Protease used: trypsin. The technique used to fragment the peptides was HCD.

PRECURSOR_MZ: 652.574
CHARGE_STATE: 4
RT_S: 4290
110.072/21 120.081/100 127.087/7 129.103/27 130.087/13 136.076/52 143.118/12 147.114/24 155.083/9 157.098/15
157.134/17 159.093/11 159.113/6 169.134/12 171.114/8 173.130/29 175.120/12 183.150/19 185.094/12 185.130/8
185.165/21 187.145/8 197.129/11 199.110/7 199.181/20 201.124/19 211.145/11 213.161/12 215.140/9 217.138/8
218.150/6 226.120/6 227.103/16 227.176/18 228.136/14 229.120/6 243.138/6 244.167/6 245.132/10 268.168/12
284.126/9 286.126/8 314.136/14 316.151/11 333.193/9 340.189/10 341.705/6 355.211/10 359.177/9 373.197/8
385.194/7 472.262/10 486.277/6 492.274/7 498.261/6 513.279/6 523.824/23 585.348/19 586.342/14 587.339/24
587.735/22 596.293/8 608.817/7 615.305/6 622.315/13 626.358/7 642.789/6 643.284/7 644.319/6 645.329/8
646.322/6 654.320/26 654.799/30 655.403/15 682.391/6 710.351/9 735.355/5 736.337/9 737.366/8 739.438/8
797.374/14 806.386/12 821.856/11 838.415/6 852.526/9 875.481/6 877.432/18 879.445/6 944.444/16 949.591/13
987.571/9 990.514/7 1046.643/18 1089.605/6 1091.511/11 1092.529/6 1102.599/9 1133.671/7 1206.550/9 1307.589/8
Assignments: y1 +K 147.114 | y2 +A 218.150 | y3 +H 355.211 | y4 +H 492.274 | y7 +ASM[Oxidation] 797.374 | y8 +F 944.444 | y9 +F 1091.511 | y10 +D 1206.550 | y11 +T 1307.589 | y14^2 +GDY 821.856 | b2 +VQ 228.136 | b3 +M 359.177 | b4 +L 472.262 | b5 +L 585.348 | b6 +P 682.391 | y1-H2O 129.103 | y1-NH3 130.087 | y2-NH3 201.124 | internal PVA 268.168 | internal QMLL 486.277 | imm. H 110.072 | imm. F 120.081 | imm. Y 136.076
Sequence: VQMLLPVAIGDYTDFFASM[Oxidation]HHAK, 50%; VQMLLPVAIGDYTDFFSSMHHAK, 40%
The evidence is split between these peptides.